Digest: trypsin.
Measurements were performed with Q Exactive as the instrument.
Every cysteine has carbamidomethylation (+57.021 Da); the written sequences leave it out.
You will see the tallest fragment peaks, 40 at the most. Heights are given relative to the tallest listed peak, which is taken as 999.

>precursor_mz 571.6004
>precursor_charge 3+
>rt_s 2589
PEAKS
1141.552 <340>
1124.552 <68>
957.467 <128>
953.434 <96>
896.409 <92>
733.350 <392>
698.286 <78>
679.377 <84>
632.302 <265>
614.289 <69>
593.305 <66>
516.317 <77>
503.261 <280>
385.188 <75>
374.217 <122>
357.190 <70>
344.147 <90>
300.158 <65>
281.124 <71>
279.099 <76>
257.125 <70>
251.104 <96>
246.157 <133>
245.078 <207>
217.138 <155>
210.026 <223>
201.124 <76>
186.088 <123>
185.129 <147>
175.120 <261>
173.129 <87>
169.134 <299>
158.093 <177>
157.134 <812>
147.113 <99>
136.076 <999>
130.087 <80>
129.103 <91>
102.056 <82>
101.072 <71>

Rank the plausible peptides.
LMDEVATGYTEEQAR, 99%

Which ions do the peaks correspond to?
136.08  Y immonium
733.35  y6
503.26  y4
632.30  y5
175.12  y1
245.08  internal DE
158.09  y1-NH3
217.14  a2
246.16  y2
374.22  y3
953.43  y8
896.41  y7
344.15  internal DEV
102.06  E immonium
101.07  Q immonium
357.19  y3-NH3
614.29  y5-H2O
300.16  internal EVA